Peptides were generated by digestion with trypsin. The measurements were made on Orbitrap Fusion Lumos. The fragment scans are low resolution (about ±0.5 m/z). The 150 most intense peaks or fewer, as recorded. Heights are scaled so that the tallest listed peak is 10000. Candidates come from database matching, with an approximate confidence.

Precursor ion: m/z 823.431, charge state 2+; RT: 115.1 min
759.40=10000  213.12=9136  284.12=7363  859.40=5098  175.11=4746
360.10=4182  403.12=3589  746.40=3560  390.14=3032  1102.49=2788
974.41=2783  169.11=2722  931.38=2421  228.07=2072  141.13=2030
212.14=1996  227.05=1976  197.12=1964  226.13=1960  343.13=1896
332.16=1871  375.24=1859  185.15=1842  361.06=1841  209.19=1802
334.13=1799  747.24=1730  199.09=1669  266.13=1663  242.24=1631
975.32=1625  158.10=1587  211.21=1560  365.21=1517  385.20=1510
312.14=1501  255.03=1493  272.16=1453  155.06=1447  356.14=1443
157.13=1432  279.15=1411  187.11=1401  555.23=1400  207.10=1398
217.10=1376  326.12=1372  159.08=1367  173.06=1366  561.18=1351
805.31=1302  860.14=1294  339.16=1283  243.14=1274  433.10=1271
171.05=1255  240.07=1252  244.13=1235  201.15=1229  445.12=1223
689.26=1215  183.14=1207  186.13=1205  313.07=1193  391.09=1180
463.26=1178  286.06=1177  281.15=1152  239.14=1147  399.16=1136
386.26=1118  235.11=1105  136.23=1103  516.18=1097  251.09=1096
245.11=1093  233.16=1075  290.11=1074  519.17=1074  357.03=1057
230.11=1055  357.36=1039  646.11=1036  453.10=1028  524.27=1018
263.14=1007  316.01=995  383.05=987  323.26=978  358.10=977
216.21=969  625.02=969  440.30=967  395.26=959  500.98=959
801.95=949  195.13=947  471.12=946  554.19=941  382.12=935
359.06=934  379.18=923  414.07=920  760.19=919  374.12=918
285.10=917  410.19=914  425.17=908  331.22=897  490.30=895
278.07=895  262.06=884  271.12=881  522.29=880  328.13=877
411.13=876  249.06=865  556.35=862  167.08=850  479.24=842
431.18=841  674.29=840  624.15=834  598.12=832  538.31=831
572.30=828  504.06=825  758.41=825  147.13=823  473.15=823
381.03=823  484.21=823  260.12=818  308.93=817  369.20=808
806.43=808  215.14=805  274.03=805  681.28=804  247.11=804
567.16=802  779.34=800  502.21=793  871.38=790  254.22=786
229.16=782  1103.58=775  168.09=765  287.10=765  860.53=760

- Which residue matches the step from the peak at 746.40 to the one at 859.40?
  Gap of 113.00 observed, consistent with residue mass 113.08 for leucine or isoleucine (L/I).

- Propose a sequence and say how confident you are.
  1. APDFLKDIGGLETNR | 99%

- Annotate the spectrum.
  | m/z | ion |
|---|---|
| 141.13 | a(2) |
| 157.13 | y(1)-H2O |
| 158.10 | y(1)-NH3 |
| 169.11 | b(2) |
| 175.11 | y(1) |
| 266.13 | b(3)-H2O |
| 271.12 | y(2)-H2O |
| 284.12 | b(3) |
| 390.14 | y(3) |
| 403.12 | a(4) |
| 431.18 | b(4) |
| 519.17 | y(4) |
| 689.26 | y(6) |
| 746.40 | y(7) |
| 747.24 | y(7) M+1 |
| 759.40 | a(7) |
| 859.40 | y(8) |
| 974.41 | y(9) |
| 975.32 | y(9) M+1 |
| 1102.49 | y(10) |
| 1103.58 | y(10) M+1 |